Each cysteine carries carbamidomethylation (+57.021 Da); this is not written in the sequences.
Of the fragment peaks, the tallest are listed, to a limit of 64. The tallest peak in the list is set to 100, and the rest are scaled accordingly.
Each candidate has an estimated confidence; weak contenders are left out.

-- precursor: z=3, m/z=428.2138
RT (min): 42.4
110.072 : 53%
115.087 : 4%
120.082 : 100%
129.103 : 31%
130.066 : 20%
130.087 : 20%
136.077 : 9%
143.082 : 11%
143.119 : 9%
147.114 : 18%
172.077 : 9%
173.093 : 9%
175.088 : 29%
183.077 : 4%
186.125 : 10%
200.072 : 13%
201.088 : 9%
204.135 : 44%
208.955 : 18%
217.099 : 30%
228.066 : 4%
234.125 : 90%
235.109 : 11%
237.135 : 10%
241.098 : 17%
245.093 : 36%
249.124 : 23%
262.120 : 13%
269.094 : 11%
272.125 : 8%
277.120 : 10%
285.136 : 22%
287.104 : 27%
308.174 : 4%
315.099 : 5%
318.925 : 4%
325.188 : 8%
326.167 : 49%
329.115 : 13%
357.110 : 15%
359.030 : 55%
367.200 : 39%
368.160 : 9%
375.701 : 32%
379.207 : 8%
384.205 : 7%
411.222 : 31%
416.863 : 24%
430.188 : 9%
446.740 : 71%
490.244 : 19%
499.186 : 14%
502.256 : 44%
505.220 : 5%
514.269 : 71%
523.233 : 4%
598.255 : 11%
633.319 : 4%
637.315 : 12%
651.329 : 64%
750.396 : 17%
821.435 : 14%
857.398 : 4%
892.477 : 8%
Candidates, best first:
1. NFEAAVHFYGK (99%)
Molecular formula: C61H83N15O16 | Calculated monoisotopic mass: 1281.6142 Da | Precursor error: +4.2 ppm | Intensity explained: 71% | Cleavages seen: 9 of 10 | Organism: Homo sapiens | Order not fixed by the main ion series: N1-F2
Peak labels: 110.072 [H immonium] | 115.087 [int(AA-CO)] | 120.082 [F immonium] | 129.103 [y1-H2O+] | 130.087 [y1-NH3+] | 136.077 [Y immonium] | 143.082 [int(AA)] | 147.114 [y1+] | 173.093 [int(EA-CO)] | 183.077 [int(EA-H2O)] | 186.125 [y2-H2O+] | 201.088 [int(EA)] | 204.135 [y2+] | 234.125 [a2+] | 237.135 [int(VH)] | 245.093 [b2-NH3+] | 249.124 [y4-NH3++] | 262.120 [b2+] | 272.125 [int(EAA)] | 277.120 [int(FE)] | 285.136 [int(HF)] | 308.174 [int(AVH)] | 326.167 [y5++] | 367.200 [y3+] | 368.160 [int(FYG)] | 375.701 [y6++] | 384.205 [int(VHF)] | 411.222 [y7++] | 446.740 [y8++] | 502.256 [y9-H2O++] | 505.220 [int(HFYG)] | 514.269 [y4+] | 651.329 [y5+] | 750.396 [y6+] | 821.435 [y7+] | 892.477 [y8+]

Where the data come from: The material is from Homo sapiens. The method of fragmentation was HCD.